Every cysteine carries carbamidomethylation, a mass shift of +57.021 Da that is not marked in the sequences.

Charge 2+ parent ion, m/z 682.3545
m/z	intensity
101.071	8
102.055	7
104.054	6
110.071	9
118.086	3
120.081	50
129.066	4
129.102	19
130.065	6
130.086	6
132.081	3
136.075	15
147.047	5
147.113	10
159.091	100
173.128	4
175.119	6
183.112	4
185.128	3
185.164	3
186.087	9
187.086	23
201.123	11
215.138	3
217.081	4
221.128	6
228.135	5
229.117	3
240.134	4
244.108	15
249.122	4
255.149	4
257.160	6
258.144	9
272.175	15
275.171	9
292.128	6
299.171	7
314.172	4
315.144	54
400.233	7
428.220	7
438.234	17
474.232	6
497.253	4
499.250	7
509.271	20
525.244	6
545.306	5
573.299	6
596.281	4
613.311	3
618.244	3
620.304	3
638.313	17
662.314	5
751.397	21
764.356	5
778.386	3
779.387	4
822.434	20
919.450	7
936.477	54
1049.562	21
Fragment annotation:
ion	m/z
y1	147.113
y2	275.171
y3	438.234
y4	509.271
y5	638.313
y6	751.397
y7	822.434
y8	936.477
y9	1049.562
b2	129.066
b3	315.144
b6	613.311
y1-H2O	129.102
y1-NH3	130.086
y2-H2O	257.160
y2-NH3	258.144
y5-H2O	620.304
y8-NH3	919.450
b5-NH3	525.244
b6-NH3	596.281
a2	101.071
int(AL)	185.128
int(NA)	186.087
int(IN)	228.135
int(GW)	244.108
int(YQ)	292.128
int(INA)	299.171
int(ALE)	314.172
Imm-E	102.055
Imm-Y	136.075
Imm-W	159.091
First choice: AGWINALEAYQK [0.99]
Calculated monoisotopic mass: 1362.6932 Da
Precursor error: +0.9 ppm
Backbone bonds with an ion: 10 of 11
Species: Homo sapiens
Measured neutral mass: 1362.694 Da
Cleavage: one end was not made by the enzyme

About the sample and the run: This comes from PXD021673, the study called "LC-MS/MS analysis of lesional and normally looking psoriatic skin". Sample source (organism): Homo sapiens. Label-free proteomics of skin biopsies comparing lesional and normally looking (uninvolved) skin of plaque psoriasis patients with skin of healthy volunteers. Each patient gave a paired lesional and uninvolved biopsy; volunteers gave one biopsy each (5 per group). Differentially expressed proteins were examined for metabolic changes and estrogen-responsive proteins. Punch biopsies homogenised in liquid nitrogen, SDC lysis with TCEP/chloroacetamide, trypsin digestion, SDB-RPS StageTip cleanup; nano-LC on C18 column (55 min gradient), Q Exactive Plus DDA with HCD, label-free MaxQuant quantification. The proteins had been digested by trypsin. Precursors were fragmented using HCD.